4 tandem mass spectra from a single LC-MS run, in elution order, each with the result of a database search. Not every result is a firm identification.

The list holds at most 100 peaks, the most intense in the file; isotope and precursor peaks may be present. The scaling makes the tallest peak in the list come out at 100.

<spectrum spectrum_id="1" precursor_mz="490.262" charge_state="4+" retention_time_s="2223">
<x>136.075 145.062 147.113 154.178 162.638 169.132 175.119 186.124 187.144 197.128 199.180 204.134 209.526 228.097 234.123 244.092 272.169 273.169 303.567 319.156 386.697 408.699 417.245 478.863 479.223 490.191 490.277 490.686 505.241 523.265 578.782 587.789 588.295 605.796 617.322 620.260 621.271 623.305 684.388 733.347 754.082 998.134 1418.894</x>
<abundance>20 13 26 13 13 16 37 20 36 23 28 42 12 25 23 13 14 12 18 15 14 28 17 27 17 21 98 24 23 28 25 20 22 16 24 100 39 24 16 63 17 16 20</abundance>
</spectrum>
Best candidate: LKELEVAEGEGGKAELER picked at isotope +1
Estimated confidence: 90%
Identified fragments: y1 (175.119), y3 (417.245), y5 (617.322), y10++ (523.265), y11++ (587.789), y12++ (623.305), y11-H2O++ (578.782), y11++ M+1 (588.295)

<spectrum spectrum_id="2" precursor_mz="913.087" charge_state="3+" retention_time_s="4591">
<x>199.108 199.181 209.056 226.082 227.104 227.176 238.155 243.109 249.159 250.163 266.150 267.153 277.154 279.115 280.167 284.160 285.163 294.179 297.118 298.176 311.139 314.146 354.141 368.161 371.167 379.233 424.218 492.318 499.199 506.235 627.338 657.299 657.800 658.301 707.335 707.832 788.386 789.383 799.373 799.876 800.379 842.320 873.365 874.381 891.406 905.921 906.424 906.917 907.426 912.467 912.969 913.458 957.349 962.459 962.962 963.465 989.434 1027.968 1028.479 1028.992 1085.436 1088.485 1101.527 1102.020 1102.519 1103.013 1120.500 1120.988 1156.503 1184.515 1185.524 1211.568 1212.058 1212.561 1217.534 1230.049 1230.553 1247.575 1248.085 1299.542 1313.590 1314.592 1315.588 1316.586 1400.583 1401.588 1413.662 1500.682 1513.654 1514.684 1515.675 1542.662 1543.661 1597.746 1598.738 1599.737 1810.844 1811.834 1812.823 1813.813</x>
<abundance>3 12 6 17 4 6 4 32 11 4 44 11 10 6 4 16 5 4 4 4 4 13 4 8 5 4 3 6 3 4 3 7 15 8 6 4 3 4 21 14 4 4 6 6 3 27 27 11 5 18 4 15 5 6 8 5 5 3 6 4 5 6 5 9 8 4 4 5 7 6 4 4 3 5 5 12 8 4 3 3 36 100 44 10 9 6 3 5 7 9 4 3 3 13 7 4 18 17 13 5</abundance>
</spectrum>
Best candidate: NQAGYFMLPTVITDVKDESC[+71.0371]C[+71.0371]MK picked at isotope +2
Estimated confidence: 99%
Identified fragments: y6 (842.320), y7 (957.349), y8 (1085.436), y9 (1184.515), y10 (1299.542), y11 (1400.583), y12 (1513.654), y15 (1810.844), y15++ (905.921), y16++ (962.459), y17++ (1027.968), y18++ (1101.527), y20++ (1211.568), b2 (243.109), b3 (314.146), b4 (371.167), b2-NH3 (226.082), b3-NH3 (297.118), b4-NH3 (354.141), int. PTV-H2O (280.167), int. PTV (298.176), int. GYF (368.161), int. GYFM (499.199), int. PTVITD (627.338), y15++ M+1 (906.424), y16++ M+1 (962.962), y16++ M+2 (963.465), y18++ M+1 (1102.020), y18++ M+2 (1102.519), y18++ M+3 (1103.013), y9 M+1 (1185.524), y11 M+1 (1401.588), y15 M+1 (1811.834), y15 M+2 (1812.823), y15 M+3 (1813.813)

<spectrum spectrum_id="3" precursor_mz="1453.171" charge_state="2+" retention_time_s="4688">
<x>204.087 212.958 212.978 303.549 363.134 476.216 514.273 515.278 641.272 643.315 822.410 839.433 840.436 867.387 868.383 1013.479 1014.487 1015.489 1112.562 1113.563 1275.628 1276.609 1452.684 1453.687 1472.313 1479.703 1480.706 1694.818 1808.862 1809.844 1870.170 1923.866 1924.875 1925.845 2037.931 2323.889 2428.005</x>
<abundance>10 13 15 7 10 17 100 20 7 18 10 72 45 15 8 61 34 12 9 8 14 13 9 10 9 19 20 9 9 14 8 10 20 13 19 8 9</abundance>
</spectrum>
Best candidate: SQM[+15.9949]IYDIIDN[+0.9840]SQGFYVC[+71.0371]PVEPQNR picked at isotope +1
Estimated confidence: 55%
Alternatives: SQM[+15.9949]IYDIIDNSQGFYVC[+71.0371]PVEPQNR picked at isotope +2, 30%; SQM[+15.9949]IYDIIDNSQ[+0.9840]GFYVC[+71.0371]PVEPQNR picked at isotope +1, 5%
Identified fragments under the best match: y4 (514.273), y5 (643.315), y7 (839.433), y8 (1013.479), y9 (1112.562), y10 (1275.628), y12 (1479.703), y14 (1694.818), y15 (1809.844), y16 (1924.875), y17 (2037.931), b3 (363.134), b4 (476.216), b7 (867.387), y7-NH3 (822.410), y4 M+1 (515.278), y7 M+1 (840.436), b7 M+1 (868.383), y8 M+1 (1014.487), y8 M+2 (1015.489), y9 M+1 (1113.563), y12 M+1 (1480.706)

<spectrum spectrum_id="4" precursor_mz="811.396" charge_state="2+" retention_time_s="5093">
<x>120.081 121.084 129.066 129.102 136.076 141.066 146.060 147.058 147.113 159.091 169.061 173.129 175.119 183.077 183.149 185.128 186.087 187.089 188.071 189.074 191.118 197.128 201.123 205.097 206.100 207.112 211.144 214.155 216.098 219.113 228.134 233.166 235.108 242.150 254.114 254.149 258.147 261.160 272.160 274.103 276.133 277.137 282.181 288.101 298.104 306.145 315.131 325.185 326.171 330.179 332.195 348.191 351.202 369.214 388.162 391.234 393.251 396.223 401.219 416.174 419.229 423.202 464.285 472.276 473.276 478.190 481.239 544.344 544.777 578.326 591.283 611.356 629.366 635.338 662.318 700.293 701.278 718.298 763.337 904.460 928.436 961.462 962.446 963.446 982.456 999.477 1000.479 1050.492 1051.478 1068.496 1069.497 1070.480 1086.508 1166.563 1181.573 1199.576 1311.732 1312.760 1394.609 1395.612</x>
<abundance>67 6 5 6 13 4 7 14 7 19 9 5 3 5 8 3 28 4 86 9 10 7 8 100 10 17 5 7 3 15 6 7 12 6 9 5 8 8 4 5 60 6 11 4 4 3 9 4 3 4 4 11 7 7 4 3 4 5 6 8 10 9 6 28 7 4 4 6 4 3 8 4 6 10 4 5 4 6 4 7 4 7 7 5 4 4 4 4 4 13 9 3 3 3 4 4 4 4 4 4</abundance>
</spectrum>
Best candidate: GQETSTNPIASIFAW
Estimated confidence: 99%
Identified fragments: y1 (205.097), y2 (276.133), y3 (423.202), b2 (186.087), b3 (315.131), b4 (416.174), b7 (718.298), b9 (928.436), b10 (999.477), b11 (1086.508), b12 (1199.576), b2-NH3 (169.061), b3-NH3 (298.104), b7-H2O (700.293), b7-NH3 (701.278), b10-NH3 (982.456), b11-H2O (1068.496), b12-H2O (1181.573), int. IAS-H2O (254.149), int. IAS (272.160), int. PIA (282.181), int. NPI (325.185), int. SIF-H2O (330.179), int. IFA (332.195), int. SIF (348.191), int. PIAS (369.214), int. NPIA (396.223), int. ASIF (419.229), int. PIASIF (629.366), imm F (120.081), imm W (159.091), imm F M+1 (121.084), b2 M+1 (187.089), y1 M+1 (206.100), y2 M+1 (277.137), b10 M+1 (1000.479), b11-H2O M+1 (1069.497)

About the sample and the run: The biological source of the sample is Bos taurus. Sample details: strain: German Holstein; material: kidney cortex and medulla; medium: total mixed ration, 15% crude protein. Proteins were proteolysed with trypsin. MS/MS acquired on Q Exactive HF.